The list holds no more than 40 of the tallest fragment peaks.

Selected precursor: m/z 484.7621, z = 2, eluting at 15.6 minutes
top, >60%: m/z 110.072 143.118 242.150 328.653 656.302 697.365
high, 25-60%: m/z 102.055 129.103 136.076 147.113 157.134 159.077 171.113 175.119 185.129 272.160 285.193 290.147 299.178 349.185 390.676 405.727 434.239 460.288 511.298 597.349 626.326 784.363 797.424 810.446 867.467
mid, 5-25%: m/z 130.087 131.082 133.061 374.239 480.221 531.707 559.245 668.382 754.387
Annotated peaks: y7 (697.37), imm. H (110.07), GLA internal (242.15), y6 (626.33), y1-H2O (129.10), b2 (159.08), y8^2 (405.73), y9 (867.47), y7^2 (349.19), y5 (511.30), y9^2 (434.24), y1 (147.11), b3 (272.16), y8 (810.45), y1-NH3 (130.09), y4 (374.24), a2 (131.08)
Candidates: {"TGLADHVGAK": 0.99}
PTMs: none; Calculated monoisotopic mass: 967.5087 Da; Explained intensity: 46%; Backbone bonds with an ion: 7 of 9; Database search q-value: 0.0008; Protein: Aspartate--tRNA(Asp/Asn) ligase (aspS, P9WFW3); Organism: Mycobacterium tuberculosis; Measured neutral mass: 967.510 Da; Residues whose order the peaks leave open: V7-A9

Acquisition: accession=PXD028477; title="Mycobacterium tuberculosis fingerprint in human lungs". Species in the dataset: Homo sapiens and Mycobacterium tuberculosis H37Rv. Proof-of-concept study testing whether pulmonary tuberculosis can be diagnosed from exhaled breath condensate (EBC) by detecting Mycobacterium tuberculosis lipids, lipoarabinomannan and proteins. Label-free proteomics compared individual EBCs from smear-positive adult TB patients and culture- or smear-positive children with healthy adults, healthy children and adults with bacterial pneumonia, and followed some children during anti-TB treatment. Digest: trypsin. Recorded on Q Exactive HF-X.